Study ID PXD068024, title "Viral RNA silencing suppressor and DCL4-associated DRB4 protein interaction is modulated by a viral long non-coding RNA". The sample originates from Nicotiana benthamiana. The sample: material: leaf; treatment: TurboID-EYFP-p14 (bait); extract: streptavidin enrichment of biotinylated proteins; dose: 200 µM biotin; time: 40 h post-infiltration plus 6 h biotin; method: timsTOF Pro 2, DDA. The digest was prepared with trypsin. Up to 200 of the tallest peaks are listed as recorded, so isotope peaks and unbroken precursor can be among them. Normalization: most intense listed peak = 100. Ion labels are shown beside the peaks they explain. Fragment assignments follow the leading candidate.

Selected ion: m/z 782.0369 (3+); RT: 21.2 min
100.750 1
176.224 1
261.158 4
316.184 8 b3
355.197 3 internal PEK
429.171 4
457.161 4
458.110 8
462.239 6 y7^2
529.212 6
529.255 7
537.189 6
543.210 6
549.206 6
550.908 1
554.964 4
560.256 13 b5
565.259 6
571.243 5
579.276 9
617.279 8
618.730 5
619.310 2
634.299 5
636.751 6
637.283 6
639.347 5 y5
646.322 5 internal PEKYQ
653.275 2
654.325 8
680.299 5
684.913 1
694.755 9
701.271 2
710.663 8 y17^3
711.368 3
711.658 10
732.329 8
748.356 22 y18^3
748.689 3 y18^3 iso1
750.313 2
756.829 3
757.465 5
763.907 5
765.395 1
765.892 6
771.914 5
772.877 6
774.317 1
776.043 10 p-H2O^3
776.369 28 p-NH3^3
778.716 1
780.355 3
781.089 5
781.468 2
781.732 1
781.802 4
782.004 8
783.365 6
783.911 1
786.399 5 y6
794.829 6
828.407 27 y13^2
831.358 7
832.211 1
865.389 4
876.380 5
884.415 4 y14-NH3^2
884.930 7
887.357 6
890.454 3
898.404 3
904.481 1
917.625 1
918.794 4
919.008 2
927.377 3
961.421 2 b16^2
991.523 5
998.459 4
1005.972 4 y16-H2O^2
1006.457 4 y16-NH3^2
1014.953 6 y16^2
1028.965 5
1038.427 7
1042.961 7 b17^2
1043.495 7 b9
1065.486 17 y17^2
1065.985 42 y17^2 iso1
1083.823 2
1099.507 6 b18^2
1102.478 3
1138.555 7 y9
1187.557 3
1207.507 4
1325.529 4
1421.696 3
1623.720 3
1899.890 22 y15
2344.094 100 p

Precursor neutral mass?
That works out to 2343.089 Da: (m/z − 1.00728) × 3.

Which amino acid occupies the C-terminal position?
Lysine, symbol K.

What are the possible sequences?
TLTEDEPEKYQSHFSEYIK [0.99]